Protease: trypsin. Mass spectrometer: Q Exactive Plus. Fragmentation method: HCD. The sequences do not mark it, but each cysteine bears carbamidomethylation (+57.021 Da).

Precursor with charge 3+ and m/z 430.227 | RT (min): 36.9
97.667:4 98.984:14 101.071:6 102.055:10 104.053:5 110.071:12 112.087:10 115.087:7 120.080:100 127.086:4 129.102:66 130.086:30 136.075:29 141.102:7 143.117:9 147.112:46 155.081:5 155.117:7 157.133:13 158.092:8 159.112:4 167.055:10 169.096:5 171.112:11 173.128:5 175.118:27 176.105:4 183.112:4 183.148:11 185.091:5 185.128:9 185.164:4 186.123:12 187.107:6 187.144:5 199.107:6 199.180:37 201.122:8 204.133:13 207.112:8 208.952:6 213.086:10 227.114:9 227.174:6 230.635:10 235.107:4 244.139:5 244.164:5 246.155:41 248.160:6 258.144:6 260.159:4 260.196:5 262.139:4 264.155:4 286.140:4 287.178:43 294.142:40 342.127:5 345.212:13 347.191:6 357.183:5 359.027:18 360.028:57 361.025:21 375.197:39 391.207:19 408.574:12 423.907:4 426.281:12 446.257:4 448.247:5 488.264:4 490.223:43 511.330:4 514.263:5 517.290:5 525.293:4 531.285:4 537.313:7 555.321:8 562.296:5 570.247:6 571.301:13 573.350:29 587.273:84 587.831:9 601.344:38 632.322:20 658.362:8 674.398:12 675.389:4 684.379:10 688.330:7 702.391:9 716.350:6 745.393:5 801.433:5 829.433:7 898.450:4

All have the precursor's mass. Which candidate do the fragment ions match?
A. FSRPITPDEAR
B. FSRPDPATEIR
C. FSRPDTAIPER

A fits best. Matches (b and y ions) = 14 for A, 6 for B and 6 for C.

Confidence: firm, 99%
Annotated peaks: imm E 102.055, imm R-NH3 112.087, imm F 120.080, y1-NH3+ 158.092, y1+ 175.118, a2+ 207.112, b2+ 235.107, y2+ 246.155, y5++ 294.142, internal PDE 342.127, y3-H2O+ 357.183, y3+ 375.197, b3+ 391.207, b4+ 488.264, y4+ 490.223, y10-H2O++ 562.296, y5-NH3+ 570.247, y10++ 571.301, a5+ 573.350, y5+ 587.273, b5+ 601.344, a6+ 674.398, b6-H2O+ 684.379, y6+ 688.330, b6+ 702.391, y8+ 898.450